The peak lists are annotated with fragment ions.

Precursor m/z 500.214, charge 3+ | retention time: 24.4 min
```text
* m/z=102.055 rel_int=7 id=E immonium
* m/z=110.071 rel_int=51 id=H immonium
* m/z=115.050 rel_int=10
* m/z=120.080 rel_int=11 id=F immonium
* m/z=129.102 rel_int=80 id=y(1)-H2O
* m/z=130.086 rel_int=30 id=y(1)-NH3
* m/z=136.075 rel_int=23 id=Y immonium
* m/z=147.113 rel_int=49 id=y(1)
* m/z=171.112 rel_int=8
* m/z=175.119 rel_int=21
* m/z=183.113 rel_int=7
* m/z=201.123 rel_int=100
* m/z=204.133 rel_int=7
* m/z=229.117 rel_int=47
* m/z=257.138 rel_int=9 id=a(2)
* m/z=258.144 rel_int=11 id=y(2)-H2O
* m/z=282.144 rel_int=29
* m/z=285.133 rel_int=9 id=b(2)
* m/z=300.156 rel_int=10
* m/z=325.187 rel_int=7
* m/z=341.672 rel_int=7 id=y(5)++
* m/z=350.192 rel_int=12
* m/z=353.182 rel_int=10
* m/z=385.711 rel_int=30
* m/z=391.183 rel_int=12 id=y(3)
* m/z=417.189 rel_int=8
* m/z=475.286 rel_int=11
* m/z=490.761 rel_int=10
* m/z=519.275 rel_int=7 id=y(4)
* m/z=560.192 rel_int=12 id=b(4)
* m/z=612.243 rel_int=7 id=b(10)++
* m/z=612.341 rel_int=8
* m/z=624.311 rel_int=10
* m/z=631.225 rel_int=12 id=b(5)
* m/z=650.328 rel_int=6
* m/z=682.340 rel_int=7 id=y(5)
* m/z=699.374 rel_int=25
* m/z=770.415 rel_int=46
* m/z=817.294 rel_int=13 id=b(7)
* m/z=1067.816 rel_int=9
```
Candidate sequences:
- HFDC[Carbamidomethyl]AADYKN[Deamidated]EK (0.99)
PTMs: carbamidomethylation on C4 and deamidation on N10; Monoisotopic mass: 1497.6194 Da; Cleavages seen: 8 of 11; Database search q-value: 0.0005; Protein match: NADP-dependent oxidoreductase domain-containing protein (AXG93_369s1180, A0A176VSL3); Position in protein: 42-53; Measured neutral mass: 1497.620 Da; Residues whose order the peaks leave open: H1-F2, D3-C4, A6-D7

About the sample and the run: The sample under study is from Marchantia polymorpha. Experimental condition: run type: fraction series; material: thallus with rhizoids; pooled conditions: Tak-1, Tak-2, Mpfer-1, Mpmri-1; extract: strong cation exchange fractionation; fraction: SCX fraction 8. Digestion enzyme: trypsin. Mass spectrometer: Q Exactive Plus. Fragmentation method: HCD.